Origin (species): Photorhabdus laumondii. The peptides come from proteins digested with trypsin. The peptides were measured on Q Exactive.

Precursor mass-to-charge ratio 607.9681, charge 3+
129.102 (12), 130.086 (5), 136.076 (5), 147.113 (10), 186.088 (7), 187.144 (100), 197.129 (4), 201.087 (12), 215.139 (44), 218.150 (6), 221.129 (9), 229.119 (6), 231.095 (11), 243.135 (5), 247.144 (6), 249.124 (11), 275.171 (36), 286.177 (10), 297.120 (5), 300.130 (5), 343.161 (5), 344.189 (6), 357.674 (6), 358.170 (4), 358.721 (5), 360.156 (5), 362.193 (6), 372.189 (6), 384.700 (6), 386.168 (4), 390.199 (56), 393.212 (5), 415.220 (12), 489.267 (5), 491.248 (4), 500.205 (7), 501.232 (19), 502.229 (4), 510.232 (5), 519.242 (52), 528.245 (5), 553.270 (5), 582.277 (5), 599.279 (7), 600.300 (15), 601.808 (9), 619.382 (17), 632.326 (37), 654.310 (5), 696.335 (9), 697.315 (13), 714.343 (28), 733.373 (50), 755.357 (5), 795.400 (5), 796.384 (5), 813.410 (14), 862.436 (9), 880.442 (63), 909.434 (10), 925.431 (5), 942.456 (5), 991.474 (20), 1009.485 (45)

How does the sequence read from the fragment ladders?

The precursor's neutral mass is 1820.882 Da, given m/z 607.9681 and charge 3+.

y ladder, starting at 19.018 for water plus a proton, read from the C-terminus:
y1 147.113: +128.095 = K
y2 218.150: +71.037 = A
y3 275.171: +57.021 = G
y4 390.199: +115.028 = a gap consistent with D
y5 519.242: +129.043 = E
y6 632.326: +113.084 = L/I
y7 733.373: +101.047 = T
y8 880.442: +147.069 = F
y9 1009.485: +129.043 = E
What remains between the final y ion and the whole peptide (MH+)? 812.40 = a gap, not read here

b ions: N-terminus first, starting mass one proton (1.007):
b2 215.139: +214.132 = maybe L/I + T; order not shown
b3 286.177: +71.038 = A
b4 415.220: +129.043 = E
b6 600.300: +185.080 = maybe A + N, or G + Q; order not shown
b7 714.343: +114.043 = N
b8 813.410: +99.067 = V
b9 942.456: +129.046 = E

These steps get as far as {214.132}AE{185.080}NVEFTLE{115.028}GAK, leaving the gaps open. Read L as L or I.

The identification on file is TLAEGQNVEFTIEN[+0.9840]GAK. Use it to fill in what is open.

214.132 = TL (calculated 214.132)
185.080 = GQ (calculated 185.080)
115.028 = N[+0.9840] (calculated 115.027)
Peptide mass: 1820.879 Da (calculated).

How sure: 99%
Identified fragments:
129.10  y1-H2O
130.09  y1-NH3
147.11  y1
186.09  int(GQ)
187.14  a2
197.13  b2-H2O
201.09  int(AE)
215.14  b2
218.15  y2
221.13  int(FT-CO)
229.12  int(VE)
243.14  int(IE)
249.12  int(FT)
275.17  y3
286.18  b3
300.13  int(GQN)
343.16  int(NVE)
372.19  y4-H2O
386.17  int(AEGQ)
390.20  y4
415.22  b4
491.25  int(EFTI)
501.23  y5-H2O
502.23  y5-H2O isotope
519.24  y5
600.30  b6
632.33  y6
696.34  b7-H2O
697.32  b7-NH3
714.34  b7
733.37  y7
795.40  b8-H2O
796.38  b8-NH3
813.41  b8
862.44  y8-H2O
880.44  y8
925.43  b9-NH3
942.46  b9
991.47  y9-H2O
1009.49  y9